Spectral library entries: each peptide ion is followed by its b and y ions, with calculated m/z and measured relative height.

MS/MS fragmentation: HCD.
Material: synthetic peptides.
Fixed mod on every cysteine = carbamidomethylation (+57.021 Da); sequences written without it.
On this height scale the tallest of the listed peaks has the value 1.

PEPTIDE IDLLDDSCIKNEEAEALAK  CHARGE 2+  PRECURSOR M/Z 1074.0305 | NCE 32
-----
(342.202, 1.000) [b3]
(218.150, 0.630) [y2]
(229.118, 0.454) [b2]
(402.271, 0.379) [y4]
(1102.574, 0.354) [y10]
(974.479, 0.330) [y9]
(331.234, 0.325) [y3]
(147.113, 0.263) [y1]
(959.975, 0.234) [y17^2+]
(789.377, 0.198) [y14^2+]
(602.351, 0.194) [y6]
(1692.775, 0.172) [y15]
(772.372, 0.163) [b7]
(731.864, 0.159) [y13^2+]
(903.433, 0.150) [y16^2+]
(846.891, 0.138) [y15^2+]
(932.403, 0.131) [b8]
(1017.488, 0.131) [y18^2+]
(685.340, 0.129) [b6]
(1462.721, 0.127) [y13]
(531.314, 0.121) [y5]
(860.436, 0.118) [y8]
(773.359, 0.116) [b13^2+]
(731.393, 0.112) [y7]
(1215.658, 0.110) [y11]
(455.286, 0.107) [b4]
(570.313, 0.105) [b5]
(1375.689, 0.096) [y12]
(1045.487, 0.093) [b9]
(1577.748, 0.093) [y14]
(808.877, 0.090) [b14^2+]
(873.399, 0.069) [b15^2+]
(1416.667, 0.060) [b12]
(1545.710, 0.060) [b13]
(1287.625, 0.057) [b11]
(908.917, 0.056) [b16^2+]
(688.348, 0.046) [y12^2+]
(708.837, 0.039) [b12^2+]
(1745.790, 0.034) [b15]
(1816.827, 0.033) [b16]
(1173.582, 0.033) [b10]
(1805.859, 0.023) [y16]
(1616.747, 0.022) [b14]
(608.333, 0.015) [y11^2+]
(551.791, 0.013) [y10^2+]
(1929.911, 0.011) [b17]
-----

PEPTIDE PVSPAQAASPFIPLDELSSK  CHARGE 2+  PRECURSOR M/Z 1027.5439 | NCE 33
-----
(888.467, 1.000) [y8]
(1245.672, 0.345) [y11]
(284.160, 0.324) [b3]
(1332.705, 0.217) [y12]
(197.128, 0.179) [b2]
(1403.742, 0.159) [y13]
(321.177, 0.151) [y3]
(563.304, 0.144) [y5]
(580.309, 0.121) [b6]
(809.415, 0.118) [b9]
(1474.779, 0.105) [y14]
(651.346, 0.101) [b7]
(1001.551, 0.101) [y9]
(722.383, 0.100) [b8]
(678.330, 0.090) [y6]
(434.261, 0.085) [y4]
(147.113, 0.075) [y1]
(452.250, 0.061) [b5]
(234.145, 0.049) [y2]
(791.415, 0.047) [y7]
(1148.620, 0.040) [y10]
(1166.620, 0.039) [b12]
(1770.927, 0.038) [y17]
(381.213, 0.037) [b4]
(623.340, 0.033) [y11^2+]
-----

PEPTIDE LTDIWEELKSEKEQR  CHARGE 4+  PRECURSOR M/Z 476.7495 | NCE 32
-----
(731.370, 1.000) [y11^2+]
(638.331, 0.511) [y10^2+]
(776.390, 0.239) [y6]
(573.809, 0.182) [y9^2+]
(787.912, 0.177) [y12^2+]
(629.329, 0.169) [b5]
(303.178, 0.120) [y2]
(509.288, 0.118) [y8^2+]
(215.139, 0.109) [b2]
(564.800, 0.104) [b9^2+]
(904.485, 0.089) [y7]
(487.916, 0.086) [y11^3+]
(330.166, 0.077) [b3]
(845.426, 0.075) [y13^2+]
(452.746, 0.075) [y7^2+]
(560.315, 0.067) [y4]
(432.220, 0.059) [y3]
(525.611, 0.052) [y12^3+]
(689.358, 0.048) [y5]
(1017.569, 0.042) [y8]
(388.698, 0.041) [y6^2+]
(597.635, 0.039) [y14^3+]
(563.953, 0.037) [y13^3+]
(1146.611, 0.032) [y9]
(175.119, 0.031) [y1]
(1275.654, 0.017) [y10]
(758.372, 0.015) [b6]
(302.166, 0.015) [y7^3+]
(280.661, 0.013) [y4^2+]
(339.861, 0.007) [y8^3+]
(345.182, 0.006) [y5^2+]
(425.889, 0.005) [y10^3+]
(443.250, 0.005) [b4]
(736.885, 0.003) [b12^2+]
-----

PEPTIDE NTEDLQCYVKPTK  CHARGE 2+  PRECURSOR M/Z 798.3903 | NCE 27
-----
(345.213, 1.000) [y3]
(473.308, 0.469) [y4]
(895.471, 0.355) [y7]
(216.098, 0.352) [b2]
(1251.640, 0.315) [y10]
(1023.529, 0.300) [y8]
(460.167, 0.296) [b4]
(690.845, 0.286) [y11^2+]
(741.369, 0.223) [y12^2+]
(1380.683, 0.217) [y11]
(1136.613, 0.199) [y9]
(735.440, 0.145) [y6]
(1123.472, 0.118) [b9]
(573.251, 0.113) [b5]
(626.324, 0.112) [y10^2+]
(572.377, 0.105) [y5]
(147.113, 0.092) [y1]
(568.810, 0.075) [y9^2+]
(701.310, 0.074) [b6]
(861.341, 0.068) [b7]
(248.160, 0.064) [y2]
(345.140, 0.058) [b3]
(1449.668, 0.022) [b12]
(512.268, 0.013) [y8^2+]
(1348.620, 0.011) [b11]
(1481.730, 0.008) [y12]
-----

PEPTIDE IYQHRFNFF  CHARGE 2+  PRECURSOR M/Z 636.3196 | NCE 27
-----
(995.485, 1.000) [y7]
(867.426, 0.915) [y6]
(579.778, 0.799) [y8^2+]
(553.780, 0.769) [b8^2+]
(480.246, 0.634) [b7^2+]
(166.086, 0.468) [y1]
(498.246, 0.282) [y7^2+]
(730.367, 0.270) [y5]
(313.155, 0.259) [y2]
(1158.548, 0.247) [y8]
(959.485, 0.227) [b7]
(277.155, 0.218) [b2]
(405.213, 0.161) [b3]
(698.373, 0.142) [b5]
(434.217, 0.131) [y6^2+]
(845.442, 0.084) [b6]
-----

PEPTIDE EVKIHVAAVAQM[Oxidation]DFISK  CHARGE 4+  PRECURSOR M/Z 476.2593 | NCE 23
-----
(609.324, 1.000) [y5]
(474.287, 0.928) [b9^2+]
(756.360, 0.866) [y6]
(509.806, 0.699) [b10^2+]
(424.753, 0.600) [b8^2+]
(234.145, 0.570) [y2]
(573.835, 0.532) [b11^2+]
(347.229, 0.457) [y3]
(494.297, 0.373) [y4]
(470.247, 0.236) [b13^3+]
(378.683, 0.219) [y6^2+]
(431.904, 0.219) [b12^3+]
(704.866, 0.218) [b13^2+]
(598.803, 0.218) [y11^2+]
(147.113, 0.186) [y1]
(442.713, 0.105) [y7^2+]
(229.118, 0.096) [b2]
(389.235, 0.056) [b7^2+]
(340.206, 0.052) [b10^3+]
(382.893, 0.050) [b11^3+]
(884.418, 0.050) [y7]
(848.499, 0.043) [b8]
(778.401, 0.037) [b14^2+]
(247.652, 0.030) [y4^2+]
-----

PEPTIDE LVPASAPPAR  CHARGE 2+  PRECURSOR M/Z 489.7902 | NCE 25
-----
(383.714, 1.000) [y8^2+]
(766.421, 0.135) [y8]
(598.331, 0.125) [y6]
(440.262, 0.096) [y4]
(669.368, 0.043) [y7]
(213.160, 0.042) [b2]
(511.299, 0.021) [y5]
(433.248, 0.007) [y9^2+]
(175.119, 0.003) [y1]
(343.209, 0.003) [y3]
(539.319, 0.002) [b6]
(468.282, 0.001) [b5]
(381.250, 0.001) [b4]
-----

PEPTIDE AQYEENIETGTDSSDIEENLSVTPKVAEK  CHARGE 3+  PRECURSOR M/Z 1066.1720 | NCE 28
-----
(200.103, 1.000) [b2]
(671.409, 0.939) [y6]
(772.456, 0.794) [y7]
(958.557, 0.685) [y9]
(1110.547, 0.345) [y21^2+]
(1175.069, 0.335) [y22^2+]
(1443.769, 0.297) [y13]
(347.193, 0.260) [y3]
(848.378, 0.256) [b7]
(1060.024, 0.241) [y20^2+]
(363.166, 0.224) [b3]
(1185.684, 0.201) [y11]
(1314.726, 0.172) [y12]
(923.476, 0.153) [y17^2+]
(446.261, 0.151) [y4]
(1071.641, 0.150) [y10]
(147.113, 0.145) [y1]
(492.209, 0.142) [b4]
(735.294, 0.141) [b6]
(1231.611, 0.139) [y23^2+]
(1288.632, 0.126) [y24^2+]
(871.525, 0.117) [y8]
(1353.154, 0.103) [y25^2+]
(1499.207, 0.103) [y27^2+]
(1845.944, 0.101) [y17]
(1031.513, 0.092) [y19^2+]
(980.989, 0.087) [y18^2+]
(1417.675, 0.083) [y26^2+]
(722.388, 0.072) [y13^2+]
(1556.853, 0.069) [y14]
(879.960, 0.066) [y16^2+]
(276.155, 0.064) [y2]
-----

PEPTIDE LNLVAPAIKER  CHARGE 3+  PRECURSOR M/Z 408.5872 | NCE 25
-----
(392.737, 1.000) [y7^2+]
(357.219, 0.880) [y6^2+]
(228.134, 0.463) [b2]
(498.814, 0.416) [y9^2+]
(713.430, 0.375) [y6]
(442.272, 0.349) [y8^2+]
(784.468, 0.241) [y7]
(555.835, 0.195) [y10^2+]
(616.378, 0.084) [y5]
(883.536, 0.080) [y8]
(432.257, 0.068) [y3]
(545.341, 0.064) [y4]
(341.218, 0.050) [b3]
(175.119, 0.050) [y1]
(308.692, 0.026) [y5^2+]
(304.162, 0.016) [y2]
(440.287, 0.004) [b4]
(511.324, 0.002) [b5]
(216.632, 0.002) [y3^2+]
(679.414, 0.002) [b7]
(273.174, 0.002) [y4^2+]
-----

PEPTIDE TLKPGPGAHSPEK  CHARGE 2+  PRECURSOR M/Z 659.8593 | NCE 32
-----
(976.485, 1.000) [y10]
(552.793, 0.280) [y11^2+]
(488.746, 0.130) [y10^2+]
(373.208, 0.103) [y3]
(215.139, 0.058) [b2]
(879.432, 0.055) [y9]
(1104.580, 0.052) [y11]
(946.510, 0.047) [b10]
(822.410, 0.044) [y8]
(597.299, 0.036) [y5]
(460.240, 0.035) [y4]
(343.234, 0.030) [b3]
(147.113, 0.028) [y1]
(440.287, 0.027) [b4]
(859.478, 0.026) [b9]
-----